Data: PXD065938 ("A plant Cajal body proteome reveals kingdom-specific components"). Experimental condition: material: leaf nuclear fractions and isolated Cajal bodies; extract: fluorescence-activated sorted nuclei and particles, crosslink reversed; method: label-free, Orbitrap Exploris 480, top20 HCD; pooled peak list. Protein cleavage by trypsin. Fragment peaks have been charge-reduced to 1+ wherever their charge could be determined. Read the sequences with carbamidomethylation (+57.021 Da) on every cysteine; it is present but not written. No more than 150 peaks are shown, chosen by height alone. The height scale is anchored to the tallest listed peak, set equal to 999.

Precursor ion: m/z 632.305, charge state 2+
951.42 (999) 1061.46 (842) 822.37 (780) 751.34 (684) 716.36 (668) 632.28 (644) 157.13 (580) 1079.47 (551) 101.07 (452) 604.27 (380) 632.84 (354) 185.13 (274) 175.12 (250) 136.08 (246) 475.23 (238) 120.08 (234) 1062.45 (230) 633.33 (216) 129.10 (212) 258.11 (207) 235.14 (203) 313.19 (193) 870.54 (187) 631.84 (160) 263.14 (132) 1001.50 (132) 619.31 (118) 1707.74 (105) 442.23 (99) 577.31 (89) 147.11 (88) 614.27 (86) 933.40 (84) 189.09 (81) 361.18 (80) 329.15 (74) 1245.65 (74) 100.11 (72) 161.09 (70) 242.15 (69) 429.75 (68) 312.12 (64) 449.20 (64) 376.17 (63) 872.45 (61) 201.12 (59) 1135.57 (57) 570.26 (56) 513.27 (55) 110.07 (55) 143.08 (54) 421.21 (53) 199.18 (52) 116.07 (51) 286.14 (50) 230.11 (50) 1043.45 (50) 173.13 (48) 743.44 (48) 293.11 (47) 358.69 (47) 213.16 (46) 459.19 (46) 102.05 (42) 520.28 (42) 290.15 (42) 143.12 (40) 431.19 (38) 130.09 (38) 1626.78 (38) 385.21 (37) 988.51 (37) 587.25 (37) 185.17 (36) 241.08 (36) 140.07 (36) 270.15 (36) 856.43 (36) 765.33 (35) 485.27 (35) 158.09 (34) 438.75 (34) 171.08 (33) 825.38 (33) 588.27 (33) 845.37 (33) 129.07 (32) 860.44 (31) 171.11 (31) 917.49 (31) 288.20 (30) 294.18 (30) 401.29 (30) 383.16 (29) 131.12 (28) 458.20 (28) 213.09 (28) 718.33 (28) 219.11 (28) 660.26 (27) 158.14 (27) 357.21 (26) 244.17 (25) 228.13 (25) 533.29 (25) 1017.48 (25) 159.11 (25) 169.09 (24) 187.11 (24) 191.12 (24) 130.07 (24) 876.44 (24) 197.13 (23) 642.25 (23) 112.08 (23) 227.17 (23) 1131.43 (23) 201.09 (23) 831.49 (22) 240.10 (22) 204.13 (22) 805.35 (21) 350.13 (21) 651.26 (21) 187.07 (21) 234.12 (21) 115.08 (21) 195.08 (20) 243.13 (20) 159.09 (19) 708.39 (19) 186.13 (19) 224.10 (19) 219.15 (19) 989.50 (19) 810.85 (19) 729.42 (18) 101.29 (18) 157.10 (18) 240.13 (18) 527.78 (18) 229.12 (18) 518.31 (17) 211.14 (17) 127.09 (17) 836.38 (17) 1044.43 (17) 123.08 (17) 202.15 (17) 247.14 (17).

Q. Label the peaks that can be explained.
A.
175.12: y_1 +R
290.15: y_2 +D
361.18: y_3 +A
475.23: y_4 +N
604.27: y_5 +E
751.34: y_6 +F
376.17: y_6^2
822.37: y_7 +A
951.42: y_8 +E
1079.47: y_9 +Q
185.13: b_2 +AL
313.19: b_3 +Q
442.23: b_4 +E
513.27: b_5 +A
158.09: y_1-17
458.20: y_4-17
805.35: y_7-17
933.40: y_8-18
1061.46: y_9-18
1062.45: y_9-17
588.27: y_10-17^2
157.13: a_2
485.27: a_5
187.07: internal AD
191.12: internal AF-28
201.09: internal EA
219.11: internal AF
230.11: internal QE-28
240.10: internal QE-18
242.15: internal LQ
258.11: internal QE
329.15: internal QEA
101.07: imm. Q
102.05: imm. E
120.08: imm. F
158.14: a_2 13C
186.13: b_2 13C

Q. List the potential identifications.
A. ALQEAFENADR
Est. probability: 99%
Alternatives: none close

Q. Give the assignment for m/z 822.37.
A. m/z 822.37: y_7, the last 7 residues (AFENADR), charge 1+.

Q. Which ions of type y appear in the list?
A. y1, y2, y3, y4, y5, y6, y7, y8 and y9.